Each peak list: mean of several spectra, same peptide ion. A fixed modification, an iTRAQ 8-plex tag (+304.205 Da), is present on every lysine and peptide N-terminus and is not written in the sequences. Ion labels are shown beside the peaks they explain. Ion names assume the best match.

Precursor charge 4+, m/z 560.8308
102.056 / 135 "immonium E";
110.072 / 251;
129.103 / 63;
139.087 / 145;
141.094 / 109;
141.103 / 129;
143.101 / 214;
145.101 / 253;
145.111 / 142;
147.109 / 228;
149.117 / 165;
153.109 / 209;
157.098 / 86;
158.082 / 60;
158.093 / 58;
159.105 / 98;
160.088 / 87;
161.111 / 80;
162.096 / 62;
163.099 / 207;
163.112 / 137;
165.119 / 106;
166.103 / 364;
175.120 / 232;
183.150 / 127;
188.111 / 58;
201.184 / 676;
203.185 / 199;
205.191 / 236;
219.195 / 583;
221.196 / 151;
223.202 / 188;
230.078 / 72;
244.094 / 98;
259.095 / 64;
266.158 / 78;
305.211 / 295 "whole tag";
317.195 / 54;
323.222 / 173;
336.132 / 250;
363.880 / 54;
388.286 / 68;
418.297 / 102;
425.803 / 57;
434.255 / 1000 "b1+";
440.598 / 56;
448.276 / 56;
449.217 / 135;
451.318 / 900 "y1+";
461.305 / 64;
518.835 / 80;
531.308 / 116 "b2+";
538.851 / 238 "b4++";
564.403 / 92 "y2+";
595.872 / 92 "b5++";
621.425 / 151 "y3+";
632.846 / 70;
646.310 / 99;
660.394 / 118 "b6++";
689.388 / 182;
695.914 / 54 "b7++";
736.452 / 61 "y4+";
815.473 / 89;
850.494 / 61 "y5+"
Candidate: EPIKNEANN[+0.9840]GLK
Conf.: 95%
Molecular formula: C77[13C]21H166N25[15N]3O30; Calculated mass: 2239.2940 Da; From protein: Peptidyl-prolyl cis-trans isomerase B (ppiB, P23869); Protein positions: 66-77; Protein's organism: Escherichia coli; Stretches of unproven order: I3-K4

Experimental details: Origin (species): Escherichia coli. Fragmentation = HCD.